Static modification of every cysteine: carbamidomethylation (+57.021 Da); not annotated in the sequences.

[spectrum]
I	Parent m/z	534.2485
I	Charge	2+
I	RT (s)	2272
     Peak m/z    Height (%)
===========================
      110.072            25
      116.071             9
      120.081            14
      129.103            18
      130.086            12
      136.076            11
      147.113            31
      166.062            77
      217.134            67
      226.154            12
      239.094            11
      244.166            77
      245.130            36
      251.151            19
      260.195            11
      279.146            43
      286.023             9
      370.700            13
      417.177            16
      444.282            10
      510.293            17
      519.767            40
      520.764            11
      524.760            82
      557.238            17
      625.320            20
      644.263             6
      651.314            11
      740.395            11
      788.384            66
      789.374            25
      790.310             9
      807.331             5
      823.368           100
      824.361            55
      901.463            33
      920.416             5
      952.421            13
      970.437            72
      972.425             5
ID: PFGDFMEPK
ID confidence: near certain, 99%
Theoretical neutral mass: 1066.4794 Da
Backbone bonds with an ion: 5 of 8
Protein: Peroxisome proliferator-activated receptor gamma (PPARG, P37231)
Organism: Homo sapiens
Precursor neutral mass: 1066.482 Da
Identified fragments: 823.368 = y(7)+, 244.166 = y(2)+, 970.437 = y(8)+, 217.134 = a(2)+, 245.130 = b(2)+, 147.113 = y(1)+, 129.103 = y(1)-H2O+, 417.177 = b(4)+, 120.081 = imm F, 952.421 = y(8)-H2O+, 130.086 = y(1)-NH3+, 226.154 = y(2)-H2O+, 651.314 = y(5)+

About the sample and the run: The sample was taken from Homo sapiens. Digestion protease: trypsin. Method used for fragmentation: HCD.